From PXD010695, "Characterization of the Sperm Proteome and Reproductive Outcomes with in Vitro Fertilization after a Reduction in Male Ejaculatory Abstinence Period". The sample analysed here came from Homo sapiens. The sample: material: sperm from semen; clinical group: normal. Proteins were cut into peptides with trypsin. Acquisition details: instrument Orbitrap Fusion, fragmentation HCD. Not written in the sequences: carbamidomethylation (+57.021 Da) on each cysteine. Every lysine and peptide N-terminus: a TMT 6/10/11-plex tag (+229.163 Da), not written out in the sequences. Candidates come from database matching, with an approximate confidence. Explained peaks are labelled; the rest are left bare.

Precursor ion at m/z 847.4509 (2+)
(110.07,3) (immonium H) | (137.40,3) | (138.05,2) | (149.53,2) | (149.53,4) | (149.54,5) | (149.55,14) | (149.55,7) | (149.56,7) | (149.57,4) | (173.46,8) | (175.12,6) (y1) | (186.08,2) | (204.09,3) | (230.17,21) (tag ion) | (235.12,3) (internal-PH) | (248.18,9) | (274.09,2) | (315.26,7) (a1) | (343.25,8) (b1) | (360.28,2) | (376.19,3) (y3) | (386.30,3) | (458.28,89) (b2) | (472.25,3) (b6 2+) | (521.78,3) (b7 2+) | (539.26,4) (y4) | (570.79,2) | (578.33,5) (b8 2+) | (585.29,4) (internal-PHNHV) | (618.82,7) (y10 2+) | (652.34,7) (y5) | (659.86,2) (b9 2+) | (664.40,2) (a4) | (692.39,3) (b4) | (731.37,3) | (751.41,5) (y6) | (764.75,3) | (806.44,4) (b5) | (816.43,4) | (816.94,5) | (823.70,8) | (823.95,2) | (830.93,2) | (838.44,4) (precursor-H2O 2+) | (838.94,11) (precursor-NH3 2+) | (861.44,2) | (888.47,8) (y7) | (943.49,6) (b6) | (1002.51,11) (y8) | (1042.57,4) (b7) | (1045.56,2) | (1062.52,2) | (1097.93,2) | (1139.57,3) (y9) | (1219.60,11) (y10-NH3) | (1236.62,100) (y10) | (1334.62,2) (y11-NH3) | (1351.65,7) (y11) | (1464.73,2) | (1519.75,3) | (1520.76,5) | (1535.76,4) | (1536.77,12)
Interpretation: LDPHNHVLYSNR (99%)
Modified residues: only the fixed ones; Chemical formula: C72[13C]4H117N22[15N]O21; Calculated monoisotopic mass: 1692.8899 Da; Mass error: -1.6 ppm; Share of listed intensity explained: 72%; Bond coverage: 10 of 11; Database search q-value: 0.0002; Protein match: Stress-induced-phosphoprotein 1 (STIP1, P31948); Position in protein: 33-44; Protein's organism: Homo sapiens